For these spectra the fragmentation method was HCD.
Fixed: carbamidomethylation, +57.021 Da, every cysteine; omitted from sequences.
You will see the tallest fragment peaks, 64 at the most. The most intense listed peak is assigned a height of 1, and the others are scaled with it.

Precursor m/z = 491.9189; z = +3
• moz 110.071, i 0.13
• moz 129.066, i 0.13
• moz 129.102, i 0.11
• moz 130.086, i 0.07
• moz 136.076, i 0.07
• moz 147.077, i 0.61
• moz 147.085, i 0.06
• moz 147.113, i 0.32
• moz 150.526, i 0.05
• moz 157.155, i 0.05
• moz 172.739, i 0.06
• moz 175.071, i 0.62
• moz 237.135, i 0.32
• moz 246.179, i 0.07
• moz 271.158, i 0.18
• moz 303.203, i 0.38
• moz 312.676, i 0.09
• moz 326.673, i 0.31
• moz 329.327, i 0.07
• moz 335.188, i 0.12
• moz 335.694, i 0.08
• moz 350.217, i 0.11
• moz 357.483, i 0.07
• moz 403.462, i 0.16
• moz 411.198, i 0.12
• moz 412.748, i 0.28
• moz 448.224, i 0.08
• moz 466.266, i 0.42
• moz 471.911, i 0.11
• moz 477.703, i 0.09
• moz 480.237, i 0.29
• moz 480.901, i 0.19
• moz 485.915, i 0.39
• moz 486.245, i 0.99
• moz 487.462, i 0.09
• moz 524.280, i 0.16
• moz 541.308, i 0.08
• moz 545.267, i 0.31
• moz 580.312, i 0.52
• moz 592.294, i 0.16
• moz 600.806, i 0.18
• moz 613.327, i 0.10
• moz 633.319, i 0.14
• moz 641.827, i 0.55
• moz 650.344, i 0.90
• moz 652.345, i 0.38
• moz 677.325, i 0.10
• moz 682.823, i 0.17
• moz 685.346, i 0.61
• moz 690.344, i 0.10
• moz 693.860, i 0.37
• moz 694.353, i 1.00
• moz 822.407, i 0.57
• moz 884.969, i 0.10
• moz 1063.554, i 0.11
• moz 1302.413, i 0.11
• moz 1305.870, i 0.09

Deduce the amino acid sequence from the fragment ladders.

At charge 3+, a precursor m/z of 491.9189 gives a neutral mass of 1472.735 Da.

y ladder (C-terminus first), start = water + proton (19.018):
y1 147.113: +128.095 = K
y2 246.179: +99.066 = V
y3 303.203: +57.024 = G
y4 466.266: +163.063 = Y
y5 580.312: +114.046 = N
y6 694.353: +114.041 = N
y7 822.407: +128.054 = Q
y9 1063.554: +241.147 = a mass that would fit L/I + Q
Intact peptide (MH+) less the final y ion: 410.19 = residues left unassigned

b ladder from the N-terminus, baseline proton = 1.007:
b2 175.071: +174.064 = possibly S + S
b4 411.198: +236.127 = a mass that would fit H + V
b5 524.280: +113.082 = L/I
b6 652.345: +128.065 = Q

Putting the steps together: <gap 174.064><gap 236.127>LQQNNYGVK. This is not a full sequence. I and L are not distinguished.

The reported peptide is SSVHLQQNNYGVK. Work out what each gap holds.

174.064: SS, 174.064 by calculation
236.127: VH, 236.127 by calculation
Total: 1472.737 Da calculated, 1472.735 Da from the precursor.

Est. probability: 0.99
Labelled peaks:
  110.07 H immonium
  129.10 y1-H2O+
  130.09 y1-NH3+
  136.08 Y immonium
  147.08 a2+
  147.11 y1+
  175.07 b2+
  237.14 VH internal
  246.18 y2+
  303.20 y3+
  326.67 b6++
  350.22 VHL internal
  411.20 b4+
  466.27 y4+
  485.92 parent-H2O+++
  486.25 parent-NH3+++
  524.28 b5+
  580.31 y5+
  592.29 y10-NH3++
  600.81 y10++
  641.83 y11-NH3++
  650.34 y11++
  652.35 b6+
  677.33 y6-NH3+
  685.35 y12-NH3++
  693.86 y12++
  694.35 y6+
  822.41 y7+
  1063.55 y9+